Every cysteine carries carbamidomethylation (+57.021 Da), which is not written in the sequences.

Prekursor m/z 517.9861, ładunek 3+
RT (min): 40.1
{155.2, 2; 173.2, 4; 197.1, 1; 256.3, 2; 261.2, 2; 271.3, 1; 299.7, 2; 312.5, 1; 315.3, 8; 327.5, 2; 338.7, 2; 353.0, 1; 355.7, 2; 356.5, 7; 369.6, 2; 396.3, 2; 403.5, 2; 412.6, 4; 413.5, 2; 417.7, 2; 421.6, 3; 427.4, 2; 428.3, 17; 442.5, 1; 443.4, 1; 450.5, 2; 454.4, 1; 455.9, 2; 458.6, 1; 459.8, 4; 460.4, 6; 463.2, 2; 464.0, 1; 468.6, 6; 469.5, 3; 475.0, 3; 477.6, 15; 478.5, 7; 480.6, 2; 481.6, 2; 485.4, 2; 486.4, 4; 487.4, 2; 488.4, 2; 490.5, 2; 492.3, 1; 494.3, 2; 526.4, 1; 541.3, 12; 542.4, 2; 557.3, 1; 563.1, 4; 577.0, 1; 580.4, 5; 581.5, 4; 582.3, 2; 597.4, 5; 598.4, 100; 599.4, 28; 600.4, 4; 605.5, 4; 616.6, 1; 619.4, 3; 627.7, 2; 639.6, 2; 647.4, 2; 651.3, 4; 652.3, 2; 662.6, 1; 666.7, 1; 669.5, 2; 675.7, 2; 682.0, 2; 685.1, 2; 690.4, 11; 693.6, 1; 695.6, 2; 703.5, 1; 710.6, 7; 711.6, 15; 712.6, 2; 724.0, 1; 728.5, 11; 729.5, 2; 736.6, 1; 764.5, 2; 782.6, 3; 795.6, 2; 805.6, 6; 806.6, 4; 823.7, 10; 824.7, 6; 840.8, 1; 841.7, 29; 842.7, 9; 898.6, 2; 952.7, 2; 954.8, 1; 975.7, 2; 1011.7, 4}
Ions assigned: 173.2 = b2, 315.3 = y2, 421.6 = b8²⁺, 428.3 = y3, 477.6 = y8²⁺, 486.4 = b5, 541.3 = y4, 542.4 = y4 isotope, 563.1 = b11²⁺, 598.4 = y5, 690.4 = y12²⁺ or b13-H2O²⁺, 711.6 = y6, 712.6 = y6 isotope, 728.5 = b7, 729.5 = b7 isotope, 823.7 = b8-H2O, 841.7 = b8, 842.7 = b8 isotope, 1011.7 = b10
Matches:
  ATSLLLEILGLLCK(+8) | secure, 99%
Molecular formula: C64[13C]6H126N14[15N]2O20S
Theoretical neutral mass: 1550.9197 Da
Precursor error: +10.8 ppm
Bond coverage: 9 of 13
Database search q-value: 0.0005
Source protein: Eukaryotic translation initiation factor 4 gamma 1 (Eif4g1, Q6NZJ6)
Location: 1372-1385
Species: Mus musculus
Residues the ladder does not order: A1-T2, S3-L5, C13-K14

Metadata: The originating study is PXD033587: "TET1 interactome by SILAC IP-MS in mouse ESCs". Organism(s): Mus musculus. Sample details: material: embryonic stem cells; silac mix: empty vector IP (light) vs Tet1 FLAG IP (heavy). The protease used was trypsin. Precursors were fragmented using CID; instrument: LTQ Orbitrap Velos. Low-resolution MS/MS; allow 0.5 m/z on fragment masses.